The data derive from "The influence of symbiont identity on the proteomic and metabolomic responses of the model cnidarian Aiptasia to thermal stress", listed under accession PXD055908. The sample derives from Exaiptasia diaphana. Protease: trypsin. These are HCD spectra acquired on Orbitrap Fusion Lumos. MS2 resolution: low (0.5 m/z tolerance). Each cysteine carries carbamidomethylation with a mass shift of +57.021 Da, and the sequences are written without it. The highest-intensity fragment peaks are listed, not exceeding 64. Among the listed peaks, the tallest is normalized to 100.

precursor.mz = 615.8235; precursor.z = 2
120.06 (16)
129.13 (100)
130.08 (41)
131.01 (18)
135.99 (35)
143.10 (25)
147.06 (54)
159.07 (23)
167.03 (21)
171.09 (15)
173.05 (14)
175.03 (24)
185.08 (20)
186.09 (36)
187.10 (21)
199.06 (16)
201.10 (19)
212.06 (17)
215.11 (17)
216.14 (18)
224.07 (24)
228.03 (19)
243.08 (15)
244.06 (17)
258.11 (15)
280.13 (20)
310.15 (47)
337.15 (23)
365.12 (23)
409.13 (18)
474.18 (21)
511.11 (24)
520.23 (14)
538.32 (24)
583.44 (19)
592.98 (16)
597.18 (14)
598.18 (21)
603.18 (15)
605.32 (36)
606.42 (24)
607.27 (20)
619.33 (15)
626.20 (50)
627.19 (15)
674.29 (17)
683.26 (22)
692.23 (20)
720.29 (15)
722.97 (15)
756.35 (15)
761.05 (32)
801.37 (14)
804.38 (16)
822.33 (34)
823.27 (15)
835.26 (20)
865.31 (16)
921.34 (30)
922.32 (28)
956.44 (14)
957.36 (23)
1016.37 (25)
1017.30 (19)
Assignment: (-17.03)-QVGKDDPVVYK
Estimated confidence: 0.99
Other candidates: none
Theoretical neutral mass: 1229.6292 Da; Bond coverage: 6 of 10; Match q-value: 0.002; Protein: Lamin (A0A913XHC1); Protein positions: 472-482; Protein's organism: Exaiptasia diaphana
Fragment ions: y1-H2O = 129.13, imm Y = 135.99, y1 = 147.06, y2 = 310.15, y3 = 409.13, b5 = 511.11, a6 = 598.18, y5 = 605.32, b6 = 626.20, b6 isotope = 627.19, y6 = 720.29, b8-H2O = 804.38, b8 = 822.33, b8 isotope = 823.27, y7 = 835.26, b9 = 921.34